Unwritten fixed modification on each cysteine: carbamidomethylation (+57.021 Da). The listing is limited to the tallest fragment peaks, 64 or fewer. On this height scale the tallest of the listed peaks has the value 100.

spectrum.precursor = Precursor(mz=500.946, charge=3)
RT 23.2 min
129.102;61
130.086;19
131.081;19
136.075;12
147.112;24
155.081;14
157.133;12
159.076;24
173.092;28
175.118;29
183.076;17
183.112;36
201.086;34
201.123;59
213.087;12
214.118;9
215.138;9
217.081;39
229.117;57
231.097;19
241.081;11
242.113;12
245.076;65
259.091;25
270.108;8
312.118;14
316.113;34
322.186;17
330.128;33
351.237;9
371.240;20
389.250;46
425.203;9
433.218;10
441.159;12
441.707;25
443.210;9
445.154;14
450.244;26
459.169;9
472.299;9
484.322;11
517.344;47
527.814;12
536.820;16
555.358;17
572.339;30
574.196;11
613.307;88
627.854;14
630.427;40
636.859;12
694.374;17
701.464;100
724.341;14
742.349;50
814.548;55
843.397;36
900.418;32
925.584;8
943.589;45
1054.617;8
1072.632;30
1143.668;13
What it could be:
  LDEAEQ[+0.9840]IALKGGKK (weak)
  LDEAEQ[+0.9840]LALKGGKK (weak)
These differ only by I and L, which have the same mass.
Assigned peaks (best match):
129.102: y1-H2O
130.086: y1-NH3
147.112: y1
173.092: int EA-CO
183.076: int EA-H2O
201.086: int EA
201.123: a2
217.081: int DE-CO
229.117: b2
231.097: int EQ[+0.9840]-CO
241.081: int EQ[+0.9840]-H2O
245.076: int DE
259.091: int EQ[+0.9840]
312.118: int EAE-H2O
316.113: int DEA
330.128: int EAE
351.237: y7++
371.240: y4-H2O
389.250: y4
443.210: int AEQ[+0.9840]I
445.154: int DEAE
459.169: int EAEQ[+0.9840]
472.299: y9++
517.344: y5
527.814: y10-H2O++
536.820: y10++
572.339: y11++
627.854: y12-H2O++
630.427: y6
636.859: y12++
694.374: y13++
701.464: y7
814.548: y8
943.589: y9
1054.617: y10-H2O
1072.632: y10
1143.668: y11

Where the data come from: Sample from Homo sapiens. Sample details: clinical group: histologically normal; time: fetal; material: heart; extract: basic reversed-phase peptide fractionation; method: basic reversed-phase fractionation, LTQ Orbitrap Elite; fraction: 06. Digest: trypsin. Note that fragmentation was by HCD.